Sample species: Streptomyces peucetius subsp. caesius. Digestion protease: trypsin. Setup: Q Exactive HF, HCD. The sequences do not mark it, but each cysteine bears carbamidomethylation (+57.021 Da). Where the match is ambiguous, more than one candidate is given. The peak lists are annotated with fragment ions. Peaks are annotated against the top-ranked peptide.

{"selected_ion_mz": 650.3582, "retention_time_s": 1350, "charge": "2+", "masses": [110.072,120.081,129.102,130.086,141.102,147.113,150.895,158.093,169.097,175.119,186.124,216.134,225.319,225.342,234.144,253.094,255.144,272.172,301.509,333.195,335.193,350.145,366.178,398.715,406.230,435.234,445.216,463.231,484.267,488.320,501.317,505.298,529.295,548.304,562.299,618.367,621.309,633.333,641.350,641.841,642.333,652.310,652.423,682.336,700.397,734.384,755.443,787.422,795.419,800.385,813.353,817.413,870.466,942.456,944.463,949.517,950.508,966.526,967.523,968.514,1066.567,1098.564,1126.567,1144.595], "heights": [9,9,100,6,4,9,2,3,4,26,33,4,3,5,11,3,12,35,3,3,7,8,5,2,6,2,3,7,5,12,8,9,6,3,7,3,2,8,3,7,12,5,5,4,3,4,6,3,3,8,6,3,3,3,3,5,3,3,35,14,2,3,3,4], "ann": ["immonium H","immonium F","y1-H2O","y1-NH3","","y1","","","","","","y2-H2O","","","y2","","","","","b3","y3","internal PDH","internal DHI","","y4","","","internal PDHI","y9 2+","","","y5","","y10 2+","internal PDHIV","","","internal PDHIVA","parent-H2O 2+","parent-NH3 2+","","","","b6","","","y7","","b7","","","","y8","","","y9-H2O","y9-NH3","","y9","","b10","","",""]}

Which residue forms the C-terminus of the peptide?
Lysine [K].

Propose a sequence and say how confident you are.
FGKPDHIVATSK
Assignment confidence: confident, 99%

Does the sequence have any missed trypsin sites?
None present.

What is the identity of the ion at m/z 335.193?
At m/z 335.193 the ion is y3, which denotes the last 3 residues (TSK), charge 1+.

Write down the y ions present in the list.
y1, y2, y3, y4, y5, y7, y8, y9 and y10.

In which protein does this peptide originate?
Ppx/GppA family phosphatase (OGH68_20655, A0ABY6ICQ5), residues 200 to 211.